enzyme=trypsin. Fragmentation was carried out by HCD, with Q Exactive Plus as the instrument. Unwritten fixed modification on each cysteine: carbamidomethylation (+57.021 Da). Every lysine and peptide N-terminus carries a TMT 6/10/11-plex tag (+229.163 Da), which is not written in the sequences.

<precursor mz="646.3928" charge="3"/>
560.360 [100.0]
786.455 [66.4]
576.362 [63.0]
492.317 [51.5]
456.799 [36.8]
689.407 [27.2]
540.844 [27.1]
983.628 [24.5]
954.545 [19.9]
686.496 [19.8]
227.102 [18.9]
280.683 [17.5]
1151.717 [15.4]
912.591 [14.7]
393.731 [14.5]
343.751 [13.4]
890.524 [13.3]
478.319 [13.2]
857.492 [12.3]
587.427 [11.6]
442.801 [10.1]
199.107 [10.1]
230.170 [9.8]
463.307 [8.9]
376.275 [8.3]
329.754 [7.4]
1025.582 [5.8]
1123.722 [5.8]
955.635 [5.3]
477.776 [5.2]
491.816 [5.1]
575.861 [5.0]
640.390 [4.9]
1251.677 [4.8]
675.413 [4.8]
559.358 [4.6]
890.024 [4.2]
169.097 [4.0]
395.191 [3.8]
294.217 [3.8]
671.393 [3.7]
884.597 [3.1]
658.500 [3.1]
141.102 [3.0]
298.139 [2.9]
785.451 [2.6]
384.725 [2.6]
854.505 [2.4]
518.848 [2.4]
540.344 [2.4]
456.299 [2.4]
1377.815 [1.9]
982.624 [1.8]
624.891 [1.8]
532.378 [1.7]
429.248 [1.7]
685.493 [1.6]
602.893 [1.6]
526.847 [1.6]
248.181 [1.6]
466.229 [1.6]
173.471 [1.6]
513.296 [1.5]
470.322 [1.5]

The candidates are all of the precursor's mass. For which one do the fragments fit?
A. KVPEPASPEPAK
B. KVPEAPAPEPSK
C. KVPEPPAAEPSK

Choice B, KVPEAPAPEPSK.

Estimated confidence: very high, 99%
Fragment ions: y3+ (560.36); y5+ (786.46); b7++ (576.36); b5++ (492.32); b4++ (456.80); y4+ (689.41); b6++ (540.84); b5+ (983.63); y7+ (954.55); b2+ (686.50); internal PE (227.10); y3++ (280.68); b7+ (1151.72); b4+ (912.59); y5++ (393.73); b2++ (343.75); y6+ (857.49); b1+ (587.43); internal PE-CO (199.11); intact tag (230.17); y2+ (463.31); y1+ (376.28); y8+ (1025.58); a7+ (1123.72); a5+ (955.64); y7++ (477.78); prec-H2O+++ (640.39); y10+ (1251.68); internal AP (169.10); internal PEAP (395.19); b1++ (294.22); y4-H2O+ (671.39); a4+ (884.60); a2+ (658.50); internal AP-CO (141.10); internal PEA (298.14); y5-H2O++ (384.73); b9+ (1377.82); b8++ (624.89); y6++ (429.25); internal PEAPA (466.23); y8++ (513.30)